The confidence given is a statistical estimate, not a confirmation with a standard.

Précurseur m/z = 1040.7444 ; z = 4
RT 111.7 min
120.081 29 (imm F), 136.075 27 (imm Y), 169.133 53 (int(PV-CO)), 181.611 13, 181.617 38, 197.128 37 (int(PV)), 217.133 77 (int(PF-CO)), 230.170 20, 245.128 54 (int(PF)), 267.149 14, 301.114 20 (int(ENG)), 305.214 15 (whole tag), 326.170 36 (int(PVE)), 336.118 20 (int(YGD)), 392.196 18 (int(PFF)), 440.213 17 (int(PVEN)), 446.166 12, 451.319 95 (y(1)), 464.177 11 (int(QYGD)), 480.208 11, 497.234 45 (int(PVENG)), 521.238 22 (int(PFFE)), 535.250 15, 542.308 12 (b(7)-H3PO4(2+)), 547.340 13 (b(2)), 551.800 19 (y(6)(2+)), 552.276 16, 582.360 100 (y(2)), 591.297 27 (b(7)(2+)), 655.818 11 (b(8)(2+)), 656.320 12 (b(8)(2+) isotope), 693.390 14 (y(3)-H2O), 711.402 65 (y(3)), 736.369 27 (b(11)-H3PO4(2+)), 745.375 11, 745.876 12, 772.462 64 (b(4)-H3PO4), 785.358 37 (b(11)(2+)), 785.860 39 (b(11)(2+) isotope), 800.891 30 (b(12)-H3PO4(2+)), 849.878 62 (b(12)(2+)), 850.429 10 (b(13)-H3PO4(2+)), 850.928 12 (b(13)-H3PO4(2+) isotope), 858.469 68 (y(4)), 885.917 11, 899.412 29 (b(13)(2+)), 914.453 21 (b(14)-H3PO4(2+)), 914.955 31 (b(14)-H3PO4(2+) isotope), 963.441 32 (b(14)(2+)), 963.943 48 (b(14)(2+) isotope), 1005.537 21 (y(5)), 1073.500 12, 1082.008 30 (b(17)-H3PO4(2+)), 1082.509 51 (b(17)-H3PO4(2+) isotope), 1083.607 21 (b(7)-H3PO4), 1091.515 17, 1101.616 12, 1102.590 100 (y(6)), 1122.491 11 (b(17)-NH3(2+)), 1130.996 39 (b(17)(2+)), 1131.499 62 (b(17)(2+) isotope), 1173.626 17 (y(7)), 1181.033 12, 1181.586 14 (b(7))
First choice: [TMTpro]-LERS[Phospho]PVDESGDEVQYGDVPVENGMAPFFEMK[TMTpro] (prob. 0.99)
PTMs: a TMTpro tag on the N-terminus, phosphorylation on S4 and a TMTpro tag on K31 | Precursor error: +0.8 ppm | Intensity explained: 89% | Bond coverage: 15 of 30 | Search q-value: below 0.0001 | From protein: Palladin (PALLD, Q8WX93) | Location: 976-1006 | Residues whose order the peaks leave open: L1-E2, R3-D7, S9-D11, Y15-D17, V18-M24

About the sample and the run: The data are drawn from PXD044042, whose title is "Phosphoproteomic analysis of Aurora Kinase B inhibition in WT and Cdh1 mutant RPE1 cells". Source species: Homo sapiens. Proteins were subjected to digestion with trypsin. The instrument in this experiment was Orbitrap Eclipse; ions were fragmented by HCD.